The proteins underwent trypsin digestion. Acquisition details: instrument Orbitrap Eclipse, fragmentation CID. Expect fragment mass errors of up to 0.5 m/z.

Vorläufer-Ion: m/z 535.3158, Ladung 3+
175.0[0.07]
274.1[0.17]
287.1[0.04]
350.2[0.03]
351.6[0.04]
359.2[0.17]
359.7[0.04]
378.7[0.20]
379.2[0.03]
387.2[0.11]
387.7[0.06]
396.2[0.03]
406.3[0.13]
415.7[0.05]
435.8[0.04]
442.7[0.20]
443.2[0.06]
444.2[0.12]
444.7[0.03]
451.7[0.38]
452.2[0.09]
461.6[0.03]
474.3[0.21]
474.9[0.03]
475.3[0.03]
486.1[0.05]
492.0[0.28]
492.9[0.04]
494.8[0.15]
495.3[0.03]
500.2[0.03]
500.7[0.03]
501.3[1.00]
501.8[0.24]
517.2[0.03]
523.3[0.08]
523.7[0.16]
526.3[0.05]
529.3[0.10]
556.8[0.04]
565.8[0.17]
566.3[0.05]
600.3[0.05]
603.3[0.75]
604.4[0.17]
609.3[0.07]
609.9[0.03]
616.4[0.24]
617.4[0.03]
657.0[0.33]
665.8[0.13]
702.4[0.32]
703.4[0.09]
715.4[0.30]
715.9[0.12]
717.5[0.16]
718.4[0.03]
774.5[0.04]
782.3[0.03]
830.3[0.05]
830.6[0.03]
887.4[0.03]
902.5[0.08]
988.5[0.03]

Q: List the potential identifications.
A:
#1 (+304.21)-TPLTGQVESLVR | 0.99

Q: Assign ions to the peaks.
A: 501.3 (b7^2), 603.3 (y5), 451.7 (b6^2), 657.0 (b10-H2O^2), 702.4 (y6), 715.4 (b11^2), 616.4 (b3), 474.3 (y4), 442.7 (b6-H2O^2), 274.1 (y2), 565.8 (b8^2), 604.4 (y5 M+1), 717.5 (b4), 494.8 (y9^2), 406.3 (b1), 665.8 (b10^2), 444.2 (y8^2), 387.2 (y3), 529.3 (precursor-H2O^3), 703.4 (y6 M+1), 902.5 (b6), 609.3 (b9^2), 175.0 (y1), 415.7 (y7^2), 774.5 (b5), 556.8 (b8-H2O^2), 351.6 (y6^2), 887.4 (y8), 718.4 (b4 M+1), 617.4 (b3 M+1), 988.5 (y9)

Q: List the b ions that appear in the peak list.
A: b1, b3, b4, b5, b6, b7, b8, b9, b10 and b11.

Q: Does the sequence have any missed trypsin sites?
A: The peptide contains none.

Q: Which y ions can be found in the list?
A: y1, y2, y3, y4, y5, y6, y7, y8 and y9.